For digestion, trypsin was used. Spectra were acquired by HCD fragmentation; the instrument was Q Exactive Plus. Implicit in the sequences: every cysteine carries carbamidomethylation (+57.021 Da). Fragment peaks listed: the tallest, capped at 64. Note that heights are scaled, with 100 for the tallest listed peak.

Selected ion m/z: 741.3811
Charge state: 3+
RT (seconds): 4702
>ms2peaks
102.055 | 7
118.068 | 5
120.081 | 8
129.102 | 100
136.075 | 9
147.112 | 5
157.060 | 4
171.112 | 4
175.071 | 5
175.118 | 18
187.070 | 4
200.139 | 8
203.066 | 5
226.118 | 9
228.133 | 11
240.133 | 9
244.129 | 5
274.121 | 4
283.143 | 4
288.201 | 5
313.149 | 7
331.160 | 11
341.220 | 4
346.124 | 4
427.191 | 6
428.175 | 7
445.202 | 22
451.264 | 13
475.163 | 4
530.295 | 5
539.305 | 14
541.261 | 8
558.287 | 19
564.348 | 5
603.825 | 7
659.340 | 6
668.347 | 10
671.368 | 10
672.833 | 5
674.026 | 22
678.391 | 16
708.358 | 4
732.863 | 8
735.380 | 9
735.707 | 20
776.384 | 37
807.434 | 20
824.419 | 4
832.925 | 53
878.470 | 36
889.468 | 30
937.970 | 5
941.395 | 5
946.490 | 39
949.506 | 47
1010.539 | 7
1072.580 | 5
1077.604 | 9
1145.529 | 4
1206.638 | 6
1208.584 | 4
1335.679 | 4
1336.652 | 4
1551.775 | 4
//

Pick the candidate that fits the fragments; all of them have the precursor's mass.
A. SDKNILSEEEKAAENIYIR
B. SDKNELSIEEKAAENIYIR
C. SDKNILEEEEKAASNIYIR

A - SDKNILSEEEKAAENIYIR. How many b and y ions match? 28 for A, 23 for B and 16 for C.

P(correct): 99%
Explained peaks:
175.118 y1
288.201 y2
451.264 y3
564.348 y4
678.391 y5
807.434 y6
878.470 y7
949.506 y8
1077.604 y9
539.305 y9++
1206.638 y10
603.825 y10++
1335.679 y11
668.347 y11++
732.863 y12++
776.384 y13++
832.925 y14++
889.468 y15++
946.490 y16++
1010.539 y17++
674.026 y17+++
203.066 b2
331.160 b3
445.202 b4
558.287 b5
671.368 b6
1145.529 b10
672.833 b12++
708.358 b13++
530.295 y9-H2O++
659.340 y11-H2O++
824.419 y14-NH3++
937.970 y16-NH3++
313.149 b3-H2O
427.191 b4-H2O
428.175 b4-NH3
541.261 b5-NH3
175.071 a2
735.380 prec-H2O+++
735.707 prec-NH3+++
200.139 int. KA
228.133 int. NI
244.129 int. DK
341.220 int. NIL
346.124 int. SEE
475.163 int. SEEE
102.055 E immonium
136.075 Y immonium